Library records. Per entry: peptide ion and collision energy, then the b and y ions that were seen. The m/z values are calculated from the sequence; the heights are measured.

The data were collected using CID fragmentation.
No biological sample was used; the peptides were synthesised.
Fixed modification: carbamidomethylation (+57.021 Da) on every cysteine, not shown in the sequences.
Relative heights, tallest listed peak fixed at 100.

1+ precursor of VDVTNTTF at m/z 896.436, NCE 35
314.171, 4 (b3)
415.219, 8 (b4)
482.225, 12 (y4)
529.262, 31 (b5)
583.272, 23 (y5)
630.309, 67 (b6)
682.341, 17 (y6)
731.357, 100 (b7)

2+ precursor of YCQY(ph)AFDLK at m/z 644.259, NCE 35
260.197, 40 (y2)
261.650, 6 (y4++)
324.101, 56 (b2)
375.224, 16 (y3)
418.683, 7 (y6++)
452.160, 12 (b3)
482.712, 5 (y7++)
522.292, 20 (y4)
562.728, 100 (y8++)
593.329, 35 (y5)
695.190, 19 (b4)
766.227, 16 (b5)
836.359, 82 (y6)
913.295, 14 (b6)
964.418, 91 (y7)
1028.322, 69 (b7)
1124.448, 7 (y8)
1141.406, 25 (b8)

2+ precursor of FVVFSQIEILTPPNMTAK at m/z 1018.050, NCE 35
661.334, 2 (y6)
708.372, 2 (b6)
758.387, 100 (y7)
821.456, 4 (b7)
845.448, 1 (y15++)
859.434, 39 (y8)
950.498, 13 (b8)
972.518, 16 (y9)
1063.582, 12 (b9)
1085.602, 5 (y10)
1176.666, 28 (b10)
1214.645, 9 (y11)
1277.714, 55 (b11)
1327.729, 3 (y12)
1455.788, 2 (y13)
1716.903, 2 (b15)

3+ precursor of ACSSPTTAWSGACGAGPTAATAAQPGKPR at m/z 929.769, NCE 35
406.139, 2 (b4)
498.783, 3 (y10++)
554.341, 11 (y5)
633.352, 3 (y13++)
661.862, 8 (y14++)
682.399, 5 (y6)
705.287, 2 (b7)
725.892, 7 (y16++)
753.437, 4 (y7)
776.324, 5 (b8)
805.907, 12 (y17++)
824.474, 14 (y8)
841.426, 7 (y18++)
869.936, 31 (y19++)
913.452, 52 (y20++)
962.404, 3 (b9)
996.559, 3 (y10)
1006.492, 74 (y21++)
1042.010, 32 (y22++)
1049.436, 3 (b10)
1092.534, 15 (y23++)
1143.058, 5 (y24++)
1177.494, 2 (b12)
1191.585, 100 (y25++)
1235.101, 22 (y26++)
1278.617, 61 (y27++)
1337.525, 2 (b13)
1465.583, 1 (b15)